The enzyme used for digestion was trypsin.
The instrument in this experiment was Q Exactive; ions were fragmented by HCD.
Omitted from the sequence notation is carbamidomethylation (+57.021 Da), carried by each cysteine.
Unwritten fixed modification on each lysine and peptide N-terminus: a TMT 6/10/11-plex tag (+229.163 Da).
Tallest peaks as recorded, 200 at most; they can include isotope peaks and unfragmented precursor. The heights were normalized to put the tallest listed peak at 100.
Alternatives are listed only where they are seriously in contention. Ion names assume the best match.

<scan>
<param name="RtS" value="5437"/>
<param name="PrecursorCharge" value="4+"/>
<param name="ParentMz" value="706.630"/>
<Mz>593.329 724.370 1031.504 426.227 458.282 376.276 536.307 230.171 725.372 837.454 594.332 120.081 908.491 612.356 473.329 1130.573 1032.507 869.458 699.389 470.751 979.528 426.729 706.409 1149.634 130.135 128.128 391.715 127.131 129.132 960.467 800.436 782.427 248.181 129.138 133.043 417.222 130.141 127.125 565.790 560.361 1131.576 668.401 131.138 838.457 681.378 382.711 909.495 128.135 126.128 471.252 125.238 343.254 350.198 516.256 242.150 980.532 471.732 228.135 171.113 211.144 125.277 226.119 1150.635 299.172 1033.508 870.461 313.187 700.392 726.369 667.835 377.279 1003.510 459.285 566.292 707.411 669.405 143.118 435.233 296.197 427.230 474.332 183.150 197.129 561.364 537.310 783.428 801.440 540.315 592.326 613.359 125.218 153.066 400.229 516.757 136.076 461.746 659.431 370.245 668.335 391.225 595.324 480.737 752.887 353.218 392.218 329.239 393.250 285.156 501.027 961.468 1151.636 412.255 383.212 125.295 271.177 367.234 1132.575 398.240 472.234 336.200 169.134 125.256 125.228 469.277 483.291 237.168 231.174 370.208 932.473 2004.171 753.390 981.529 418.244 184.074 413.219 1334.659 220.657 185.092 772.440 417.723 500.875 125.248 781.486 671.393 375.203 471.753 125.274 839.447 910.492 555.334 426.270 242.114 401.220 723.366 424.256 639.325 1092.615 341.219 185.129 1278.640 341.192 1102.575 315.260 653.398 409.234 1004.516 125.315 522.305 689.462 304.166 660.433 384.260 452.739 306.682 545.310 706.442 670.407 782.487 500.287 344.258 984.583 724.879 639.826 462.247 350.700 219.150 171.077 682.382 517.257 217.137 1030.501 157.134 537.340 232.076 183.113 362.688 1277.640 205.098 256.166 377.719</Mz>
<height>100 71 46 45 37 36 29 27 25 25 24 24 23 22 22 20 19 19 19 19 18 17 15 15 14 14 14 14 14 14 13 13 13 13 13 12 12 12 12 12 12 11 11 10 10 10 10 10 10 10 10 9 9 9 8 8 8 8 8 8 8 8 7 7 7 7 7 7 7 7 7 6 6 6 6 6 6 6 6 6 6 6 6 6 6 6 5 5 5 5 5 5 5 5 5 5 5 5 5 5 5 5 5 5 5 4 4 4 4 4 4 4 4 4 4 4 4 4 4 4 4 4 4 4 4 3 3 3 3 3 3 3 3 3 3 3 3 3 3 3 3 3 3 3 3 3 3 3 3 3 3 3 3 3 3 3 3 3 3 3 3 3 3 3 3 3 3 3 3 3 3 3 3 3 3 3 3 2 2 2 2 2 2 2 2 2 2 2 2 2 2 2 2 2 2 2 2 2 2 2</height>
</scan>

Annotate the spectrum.
376.28 y1 +K | 536.31 y2 +C | 593.33 y3 +G | 724.37 y4 +M | 362.69 y4(2+) | 837.45 y5 +I | 908.49 y6 +A | 979.53 y7 +A | 1092.62 y8 +L | 1149.63 y9 +G | 329.24 b1 +V | 458.28 b2 +E | 555.33 b3 +P | 612.36 b4 +G | 699.39 b5 +S | 800.44 b6 +T | 960.47 b7 +C | 1031.50 b8 +A | 1130.57 b9 +V | 1277.64 b10 +F | 1334.66 b11 +G | 681.38 b5-H2O | 782.43 b6-H2O | 671.39 a5 | 772.44 a6 | 932.47 a7 | 1003.51 a8 | 1102.58 a9 | 143.12 int(AV-CO) | 157.13 int(LA-CO) | 171.11 int(AV) | 185.13 int(LA) | 205.10 int(FG) | 228.14 int(GLG) | 232.08 int(CA) | 242.11 int(PGS) | 242.15 int(LGA) | 256.17 int(LAA) | 285.16 int(GAVG) | 299.17 int(GLGA) | 304.17 int(VFG) | 313.19 int(GLAA) | 341.22 int(LGAV) | 375.20 int(AVFG) | 120.08 imm. F | 133.04 imm. C(cam) | 230.17 intact tag | 126.13 reporter | 127.13 reporter | 127.13 reporter | 128.13 reporter | 128.14 reporter | 129.13 reporter | 129.14 reporter | 130.14 reporter | 130.14 reporter | 131.14 reporter | 231.17 intact tag+i | 377.28 y1+i | 459.29 b2+i | 537.31 y2+i | 594.33 y3+i | 613.36 b4+i | 682.38 b5-H2O+i | 700.39 b5+i | 725.37 y4+i | 783.43 b6-H2O+i | 801.44 b6+i | 838.46 y5+i | 909.50 y6+i | 910.49 y6+2i | 961.47 b7+i | 980.53 y7+i | 981.53 y7+2i | 1004.52 a8+i | 1032.51 b8+i | 1033.51 b8+2i | 1131.58 b9+i | 1132.58 b9+2i | 1150.64 y9+i | 1151.64 y9+2i | 1278.64 b10+i

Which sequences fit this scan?
VEPGSTCAVFGLGAVGLAAIMGCK
Confidence: 99%

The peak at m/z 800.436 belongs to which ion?
m/z 800.436 is identified as b6, representing the first 6 residues (VEPGST), charge 1+.

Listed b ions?
b1, b2, b3, b4, b5, b6, b7, b8, b9, b10 and b11.